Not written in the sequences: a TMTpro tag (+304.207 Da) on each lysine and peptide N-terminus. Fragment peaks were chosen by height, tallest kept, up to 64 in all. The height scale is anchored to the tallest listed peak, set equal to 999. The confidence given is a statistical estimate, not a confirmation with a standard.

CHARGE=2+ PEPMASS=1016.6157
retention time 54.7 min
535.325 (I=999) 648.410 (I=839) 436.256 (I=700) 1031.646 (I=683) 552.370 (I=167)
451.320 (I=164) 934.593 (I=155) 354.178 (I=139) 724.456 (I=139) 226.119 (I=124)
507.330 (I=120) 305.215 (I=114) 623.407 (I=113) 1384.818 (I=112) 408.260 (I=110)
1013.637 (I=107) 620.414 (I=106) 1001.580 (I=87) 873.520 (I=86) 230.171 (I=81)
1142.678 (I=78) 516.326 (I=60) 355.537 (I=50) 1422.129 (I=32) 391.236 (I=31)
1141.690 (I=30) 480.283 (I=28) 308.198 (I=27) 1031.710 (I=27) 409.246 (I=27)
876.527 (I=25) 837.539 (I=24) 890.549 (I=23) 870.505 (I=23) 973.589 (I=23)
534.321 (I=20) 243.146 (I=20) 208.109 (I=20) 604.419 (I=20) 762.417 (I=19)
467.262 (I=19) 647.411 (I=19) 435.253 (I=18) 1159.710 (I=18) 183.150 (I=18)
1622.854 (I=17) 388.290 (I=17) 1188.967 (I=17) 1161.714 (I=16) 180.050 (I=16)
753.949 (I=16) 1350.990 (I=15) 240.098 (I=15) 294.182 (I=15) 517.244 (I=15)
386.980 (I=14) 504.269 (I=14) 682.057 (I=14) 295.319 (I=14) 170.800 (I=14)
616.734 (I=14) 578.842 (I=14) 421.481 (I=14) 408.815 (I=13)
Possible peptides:
- MVIPQQPPLTATK | 0.99
PTMs: only the fixed ones
Molecular formula: C80[13C]14H160N18[15N]4O24S
Theoretical neutral mass: 2031.2048 Da
Mass error: +5.9 ppm
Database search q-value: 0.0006
From protein: Lipoma-preferred partner homolog (Lpp, Q8BFW7)
Neutral mass: 2031.217 Da
Fragment assignments:
451.320 → y1
552.370 → y2
623.407 → y3
724.456 → y4
837.539 → y5
934.593 → y6
1031.646 → y7
516.326 → y7^2
1159.710 → y8
1384.818 → y10
436.256 → b1
535.325 → b2
648.410 → b3
873.520 → b5
1001.580 → b6
1013.637 → y7-H2O
1141.690 → y8-H2O
1142.678 → y8-NH3
408.260 → a1
507.330 → a2
620.414 → a3
973.589 → a6
226.119 → int. PQ
308.198 → int. PPL
354.178 → int. PQQ
409.246 → int. PPLT
467.262 → int. IPQQ
480.283 → int. PPLTA
305.215 → whole tag

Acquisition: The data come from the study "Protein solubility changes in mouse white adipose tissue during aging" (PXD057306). organism=Mus musculus. Tissue fractions run on short SDS gels, in-gel trypsin digestion, 18-plex TMT labeling, pooling, basic pH reverse phase fractionation; nano C18 90 min gradient, Q Exactive HF data-dependent HCD MS/MS. Sample conditions: run type: fraction series; material: white adipose tissue; fraction: basic pH reverse phase fraction 40. The proteins had been digested by trypsin. Instrument used: Q Exactive HF. Fragmentation used: HCD.